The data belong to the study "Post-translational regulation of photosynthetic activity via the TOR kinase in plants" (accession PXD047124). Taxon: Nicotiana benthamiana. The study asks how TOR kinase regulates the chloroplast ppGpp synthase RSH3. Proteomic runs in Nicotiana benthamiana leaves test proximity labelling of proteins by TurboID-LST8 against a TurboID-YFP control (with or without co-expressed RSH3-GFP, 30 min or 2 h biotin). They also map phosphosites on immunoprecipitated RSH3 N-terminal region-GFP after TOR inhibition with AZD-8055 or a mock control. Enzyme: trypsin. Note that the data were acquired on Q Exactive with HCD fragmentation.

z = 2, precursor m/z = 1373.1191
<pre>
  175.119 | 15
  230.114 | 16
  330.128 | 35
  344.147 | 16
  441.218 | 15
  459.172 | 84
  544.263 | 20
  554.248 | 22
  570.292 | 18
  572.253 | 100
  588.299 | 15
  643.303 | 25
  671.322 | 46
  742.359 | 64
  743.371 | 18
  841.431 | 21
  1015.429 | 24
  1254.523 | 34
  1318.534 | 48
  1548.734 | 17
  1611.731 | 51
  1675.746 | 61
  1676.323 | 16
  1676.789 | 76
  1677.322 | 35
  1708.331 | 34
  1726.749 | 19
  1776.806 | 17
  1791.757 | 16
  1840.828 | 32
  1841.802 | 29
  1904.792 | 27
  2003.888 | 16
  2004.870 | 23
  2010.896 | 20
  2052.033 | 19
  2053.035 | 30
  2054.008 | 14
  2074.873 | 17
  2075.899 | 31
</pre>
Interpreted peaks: 330.128 = b3+; 344.147 = int DVE; 441.218 = y3+; 459.172 = b4+; 544.263 = a5+; 554.248 = b5-H2O+; 572.253 = b5+; 671.322 = b6+; 742.359 = b7+; 841.431 = b8+; 1015.429 = y7+; 1318.534 = y10+; 1611.731 = y13-CH4SO+; 1675.746 = y13+; 1904.792 = y15+; 2003.888 = y16+; 2074.873 = y17+
First choice: DDVELVAVNDPFISTDYM[Oxidation]TYM[Oxidation]FK, highly likely, 90%
Mods: oxidation on M18 and oxidation on M21; Formula: C123H181N25O42S2; Intensity explained: 54%; Bond coverage: 10 of 22; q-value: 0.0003; Measured neutral mass: 2744.224 Da; Residues whose order the peaks leave open: D1-V3, N9-D10, P11-I13, S14-D16, Y17-Y20, M21-K23